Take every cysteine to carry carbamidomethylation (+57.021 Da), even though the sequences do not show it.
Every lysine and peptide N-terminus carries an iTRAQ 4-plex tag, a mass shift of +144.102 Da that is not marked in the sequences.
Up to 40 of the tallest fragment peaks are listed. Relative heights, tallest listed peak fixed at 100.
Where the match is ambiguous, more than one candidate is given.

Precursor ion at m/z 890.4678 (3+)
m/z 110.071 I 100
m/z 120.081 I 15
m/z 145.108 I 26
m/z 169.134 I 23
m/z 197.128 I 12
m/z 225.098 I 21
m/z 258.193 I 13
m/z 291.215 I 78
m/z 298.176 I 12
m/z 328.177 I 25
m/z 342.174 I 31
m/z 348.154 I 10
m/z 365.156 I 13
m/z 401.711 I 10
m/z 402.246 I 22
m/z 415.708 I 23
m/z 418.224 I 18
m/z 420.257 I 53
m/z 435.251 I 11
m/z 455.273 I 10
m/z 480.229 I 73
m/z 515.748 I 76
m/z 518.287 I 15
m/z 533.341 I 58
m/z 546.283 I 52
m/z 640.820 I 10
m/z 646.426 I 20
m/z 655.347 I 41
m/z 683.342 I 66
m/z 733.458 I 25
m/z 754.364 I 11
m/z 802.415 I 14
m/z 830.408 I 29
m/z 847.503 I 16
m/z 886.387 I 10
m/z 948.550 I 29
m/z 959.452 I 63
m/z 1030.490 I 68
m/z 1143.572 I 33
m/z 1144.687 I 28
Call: LCQHFEALHSGTPVTNSLLEK [confident]
Monoisotopic mass: 2668.3887 Da | Precursor error: -2.7 ppm | Explained intensity: 92% | From protein: Sperm acrosome-associated protein 9 (Spaca9, Q7TPM5) | Organism: Mus musculus | Measured neutral mass: 2668.382 Da
Fragment matches: 110.071 -> immonium H, 120.081 -> immonium F, 145.108 -> cleaved tag, 169.134 -> PV-CO internal, 197.128 -> PV internal, 225.098 -> HS internal, 258.193 -> b1, 291.215 -> y1, 298.176 -> TPV internal, 342.174 -> b4++, 348.154 -> FEA internal, 402.246 -> y2-H2O, 415.708 -> b5++, 418.224 -> b2, 420.257 -> y2, 480.229 -> b6++, 515.748 -> b7++, 518.287 -> a3, 533.341 -> y3, 546.283 -> b3, 640.820 -> b9++, 646.426 -> y4, 655.347 -> a4, 683.342 -> b4, 733.458 -> y5, 754.364 -> b12-H2O++, 802.415 -> a5, 830.408 -> b5, 847.503 -> y6, 948.550 -> y7, 959.452 -> b6, 1030.490 -> b7, 1143.572 -> b8

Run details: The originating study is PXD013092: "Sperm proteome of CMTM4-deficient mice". Organism(s): Mus musculus. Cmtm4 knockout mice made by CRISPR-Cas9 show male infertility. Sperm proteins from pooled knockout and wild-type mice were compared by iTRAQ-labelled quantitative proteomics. Pooled sperm proteins reduced with DTT, alkylated with iodoacetamide, trypsin digested overnight, iTRAQ labelled; analysed on a Q Exactive. Conditions of this sample: material: sperm; itraq mix: Cmtm4 knockout and wild type. The protein sample was treated with trypsin for digestion. What were the spectra measured on? Q Exactive.